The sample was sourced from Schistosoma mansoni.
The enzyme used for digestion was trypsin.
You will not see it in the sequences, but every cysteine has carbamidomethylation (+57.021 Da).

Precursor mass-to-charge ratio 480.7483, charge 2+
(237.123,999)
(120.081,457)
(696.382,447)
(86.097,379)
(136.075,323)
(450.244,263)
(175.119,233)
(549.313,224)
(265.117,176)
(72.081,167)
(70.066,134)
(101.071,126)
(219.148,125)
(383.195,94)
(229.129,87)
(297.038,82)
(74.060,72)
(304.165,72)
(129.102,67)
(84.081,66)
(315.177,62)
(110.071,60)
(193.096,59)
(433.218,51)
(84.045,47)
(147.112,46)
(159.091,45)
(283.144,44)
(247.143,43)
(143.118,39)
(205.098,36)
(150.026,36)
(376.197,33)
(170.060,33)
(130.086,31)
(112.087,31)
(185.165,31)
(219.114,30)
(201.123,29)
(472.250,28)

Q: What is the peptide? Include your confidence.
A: TYFVGFAR
ID confidence: very strong
Runners-up: nothing close

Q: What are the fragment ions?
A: y1 at 175.119; y4 at 450.244; y5 at 549.313; y6 at 696.382; b2 at 265.117; y2-NH3 at 229.129; y3-NH3 at 376.197; y4-NH3 at 433.218; a1 at 74.060; a2 at 237.123; int GF at 205.098; int FA at 219.114; int FV-CO at 219.148; int FV at 247.143; int FVG at 304.165; imm V at 72.081; imm R-NH3 at 112.087; imm F at 120.081; imm Y at 136.075

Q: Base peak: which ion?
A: The ion a2 gives the peak at m/z 237.123; it corresponds to the first 2 residues (TY), charge 1+, minus CO.

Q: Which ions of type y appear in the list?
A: y1, y4, y5 and y6.